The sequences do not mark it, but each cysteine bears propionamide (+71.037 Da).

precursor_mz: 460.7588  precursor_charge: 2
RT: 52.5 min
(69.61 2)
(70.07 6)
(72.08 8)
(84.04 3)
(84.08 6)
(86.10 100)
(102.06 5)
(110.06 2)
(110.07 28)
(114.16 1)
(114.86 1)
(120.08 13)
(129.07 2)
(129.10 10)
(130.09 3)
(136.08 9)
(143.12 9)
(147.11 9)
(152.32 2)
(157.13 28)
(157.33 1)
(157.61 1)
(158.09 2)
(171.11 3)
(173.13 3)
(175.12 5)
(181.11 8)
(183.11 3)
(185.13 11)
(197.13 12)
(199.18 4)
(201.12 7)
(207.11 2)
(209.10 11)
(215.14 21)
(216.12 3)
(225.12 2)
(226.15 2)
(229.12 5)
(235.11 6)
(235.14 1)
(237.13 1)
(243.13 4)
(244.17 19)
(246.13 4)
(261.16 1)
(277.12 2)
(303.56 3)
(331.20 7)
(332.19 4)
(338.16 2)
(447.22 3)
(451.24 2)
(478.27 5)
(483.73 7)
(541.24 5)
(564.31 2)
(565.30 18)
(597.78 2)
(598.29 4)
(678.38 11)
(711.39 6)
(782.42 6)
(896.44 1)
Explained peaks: [(147.11, "y1 +K"), (244.17, "y2 +P"), (331.20, "y3 +S"), (478.27, "y4 +F"), (565.30, "y5 +S"), (678.38, "y6 +L"), (243.13, "b2 +EI"), (129.10, "y1-H2O"), (130.09, "y1-NH3"), (225.12, "b2-H2O"), (102.06, "a1"), (215.14, "a2"), (173.13, "int(LS-CO)"), (183.11, "int(LS-H2O)"), (201.12, "int(LS)"), (207.11, "int(SF-CO)"), (235.11, "int(SF)"), (70.07, "P immonium"), (84.04, "E-H2O immonium"), (84.08, "K-NH3 immonium"), (86.10, "L/I immonium"), (120.08, "F immonium")]
Shortlist: {"EILSFSPK": "99%"}
Formula: C43H69N9O13 | Calculated mass: 919.5015 Da | Precursor error: +1.7 ppm | Explained intensity: 55% | Backbone bonds with an ion: 6 of 7 | Protein: Two pore channel 3 (TPC3, C4IXV8) | Measured neutral mass: 919.503 Da

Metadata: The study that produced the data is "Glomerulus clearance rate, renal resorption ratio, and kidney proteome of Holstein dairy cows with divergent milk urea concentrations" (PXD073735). The sample was taken from Bos taurus. Digested with trypsin. Instrument of acquisition: Q Exactive HF.